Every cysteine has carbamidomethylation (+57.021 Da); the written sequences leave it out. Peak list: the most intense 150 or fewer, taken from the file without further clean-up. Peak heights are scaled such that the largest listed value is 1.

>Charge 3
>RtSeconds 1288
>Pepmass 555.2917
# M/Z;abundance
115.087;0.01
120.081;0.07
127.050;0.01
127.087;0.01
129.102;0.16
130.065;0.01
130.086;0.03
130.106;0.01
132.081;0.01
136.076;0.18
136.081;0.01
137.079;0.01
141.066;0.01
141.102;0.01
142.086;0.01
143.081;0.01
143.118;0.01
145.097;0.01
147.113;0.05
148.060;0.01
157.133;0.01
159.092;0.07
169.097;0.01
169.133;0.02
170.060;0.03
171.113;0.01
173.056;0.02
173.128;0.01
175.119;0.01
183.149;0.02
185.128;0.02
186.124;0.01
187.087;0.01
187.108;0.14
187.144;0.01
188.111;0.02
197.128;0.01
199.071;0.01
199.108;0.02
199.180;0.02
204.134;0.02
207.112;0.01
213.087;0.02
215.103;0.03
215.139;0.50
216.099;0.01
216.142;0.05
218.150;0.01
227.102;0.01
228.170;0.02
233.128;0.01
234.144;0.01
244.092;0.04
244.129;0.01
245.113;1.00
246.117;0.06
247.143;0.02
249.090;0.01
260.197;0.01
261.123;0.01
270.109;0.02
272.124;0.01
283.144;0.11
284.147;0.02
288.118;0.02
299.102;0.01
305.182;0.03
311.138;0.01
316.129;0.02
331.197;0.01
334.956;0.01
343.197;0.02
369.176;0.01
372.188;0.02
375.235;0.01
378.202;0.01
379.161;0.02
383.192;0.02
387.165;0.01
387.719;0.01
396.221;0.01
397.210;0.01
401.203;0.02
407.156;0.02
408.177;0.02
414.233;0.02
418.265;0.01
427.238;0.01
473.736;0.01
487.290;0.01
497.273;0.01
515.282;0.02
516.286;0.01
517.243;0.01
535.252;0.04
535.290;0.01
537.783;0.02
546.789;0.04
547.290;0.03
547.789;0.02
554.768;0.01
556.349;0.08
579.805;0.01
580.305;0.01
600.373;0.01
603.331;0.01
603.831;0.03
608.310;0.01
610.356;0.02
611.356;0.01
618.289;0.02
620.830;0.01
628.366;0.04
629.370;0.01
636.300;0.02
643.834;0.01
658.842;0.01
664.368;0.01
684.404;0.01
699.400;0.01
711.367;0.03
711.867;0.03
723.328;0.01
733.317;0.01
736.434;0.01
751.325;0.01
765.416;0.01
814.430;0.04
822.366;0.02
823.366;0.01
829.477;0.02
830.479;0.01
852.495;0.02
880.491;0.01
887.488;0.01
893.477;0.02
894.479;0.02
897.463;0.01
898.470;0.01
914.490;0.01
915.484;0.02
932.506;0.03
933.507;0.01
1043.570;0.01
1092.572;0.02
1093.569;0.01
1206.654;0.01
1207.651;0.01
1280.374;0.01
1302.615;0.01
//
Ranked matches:
- KVDATIADTKN(+0.98)GAYPV, 90%
Molecular formula: C73H118N18O26
Monoisotopic mass: 1662.8465 Da
Precursor mass error: +4.1 ppm
Bonds covered: 13 of 15
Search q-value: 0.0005
Order not fixed by the main ion series: K1-V2, P15-V16
Fragment annotation:
215.139	y2
378.202	y3
228.170	b2
343.197	b3
414.233	b4
515.282	b5
628.366	b6
699.400	b7
814.430	b8
915.484	b9
1043.570	b10
579.805	b11^2
608.310	b12^2
643.834	b13^2
197.128	y2-18
396.221	b4-18
397.210	b4-17
199.108	b4-17^2
497.273	b5-18
610.356	b6-18
897.463	b9-18
487.290	a5
600.373	a6
887.488	a9
244.092	internal-N(+0.98)GA
270.109	internal-DAT-18
288.118	internal-DAT
372.188	internal-KN(+0.98)GA
401.203	internal-DATI
407.156	internal-N(+0.98)GAY
136.076	Y immonium
137.079	Y immonium 13C
216.142	y2 13C
516.286	b5 13C
580.305	b11^2 13C
611.356	b6-18 13C
629.370	b6 13C
898.470	b9-18 13C

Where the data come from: The material is from Roseburia intestinalis L1-82. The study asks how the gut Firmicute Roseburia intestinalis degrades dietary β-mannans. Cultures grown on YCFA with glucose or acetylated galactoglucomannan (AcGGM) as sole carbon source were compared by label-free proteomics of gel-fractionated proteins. The sample: strain: L1-82; genome: PRJNA30005; medium: YCFA with 0.5% acetylated galactoglucomannan; time: mid-exponential phase. Protease for the digest: trypsin. Precursors were fragmented using HCD; instrument: Q Exactive.